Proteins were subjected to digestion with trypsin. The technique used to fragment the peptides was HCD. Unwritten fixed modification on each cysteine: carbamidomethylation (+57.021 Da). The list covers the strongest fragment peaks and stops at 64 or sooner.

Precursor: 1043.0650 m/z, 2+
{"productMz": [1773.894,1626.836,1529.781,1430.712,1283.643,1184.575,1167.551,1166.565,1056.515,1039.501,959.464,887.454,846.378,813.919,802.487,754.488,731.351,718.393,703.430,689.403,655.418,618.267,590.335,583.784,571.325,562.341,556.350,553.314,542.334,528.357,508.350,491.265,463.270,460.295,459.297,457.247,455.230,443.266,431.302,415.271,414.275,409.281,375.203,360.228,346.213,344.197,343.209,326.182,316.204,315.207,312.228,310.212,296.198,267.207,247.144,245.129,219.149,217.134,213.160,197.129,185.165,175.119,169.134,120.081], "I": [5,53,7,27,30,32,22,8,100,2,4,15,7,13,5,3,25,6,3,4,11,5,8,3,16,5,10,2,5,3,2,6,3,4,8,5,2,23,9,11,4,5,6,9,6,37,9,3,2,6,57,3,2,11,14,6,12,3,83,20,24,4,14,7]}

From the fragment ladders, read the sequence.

The precursor m/z of 1043.0650 at charge 2+ translates to a neutral mass of 2084.115 Da.

Series: y; read from: C-terminus; start: water plus a proton (19.018):
y1 175.119: +156.101 = R
y3 343.209: +168.090 = a gap that could be A + P
y5 618.267: +275.058 = a gap that could be C(+57.02) + D
y6 731.351: +113.084 = L/I
y7 846.378: +115.027 = D
y8 959.464: +113.086 = L/I
y9 1056.515: +97.051 = P
y10 1184.575: +128.060 = Q
y11 1283.643: +99.068 = V
y12 1430.712: +147.069 = F
y13 1529.781: +99.069 = V
y14 1626.836: +97.055 = P
y15 1773.894: +147.058 = F
Gap from the last y ion to MH+: 311.23 = a gap that this step does not resolve

b series read N-terminus first; origin at a proton (1.007):
b2 213.160: +212.153 = a gap that could be L/I + V
b3 312.228: +99.068 = V
b4 459.297: +147.069 = F
b5 556.350: +97.053 = P
b6 655.418: +99.068 = V
b7 802.487: +147.069 = F

Reading, N- to C-terminus: [212.153]VFPVFVQPLDL[275.058][168.090]R (unresolved stretches are given as masses). Mass does not tell L from I, so L stands for either.

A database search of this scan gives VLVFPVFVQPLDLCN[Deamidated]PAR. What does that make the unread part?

Gap 212.153 -> VL (212.152)
Gap 275.058 -> C[Carbamidomethyl]N[Deamidated] (275.058)
Gap 168.090 -> PA (168.090)
Calculated mass 2084.113 Da; observed 2084.115 Da.

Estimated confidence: very high
Peak assignments: 120.08 Imm-F, 169.13 internal PV-CO, 175.12 y1+, 185.17 a2+, 197.13 internal PV, 213.16 b2+, 217.13 internal FP-CO, 219.15 internal VF-CO, 245.13 internal FP, 247.14 internal VF, 312.23 b3+, 326.18 y3-NH3+, 343.21 y3+, 344.20 internal VFP, 346.21 internal VFV, 360.23 internal LVF, 375.20 internal FVQ, 431.30 a4+, 443.27 internal VFPV, 459.30 b4+, 491.27 internal FPVF, 528.36 a5+, 556.35 b5+, 571.33 internal PVFVQ, 583.78 y10-H2O++, 618.27 y5+, 655.42 b6+, 731.35 y6+, 802.49 b7+, 813.92 y14++, 846.38 y7+, 887.45 y15++, 959.46 y8+, 1056.52 y9+, 1166.57 y10-H2O+, 1167.55 y10-NH3+, 1184.58 y10+, 1283.64 y11+, 1430.71 y12+, 1529.78 y13+, 1626.84 y14+, 1773.89 y15+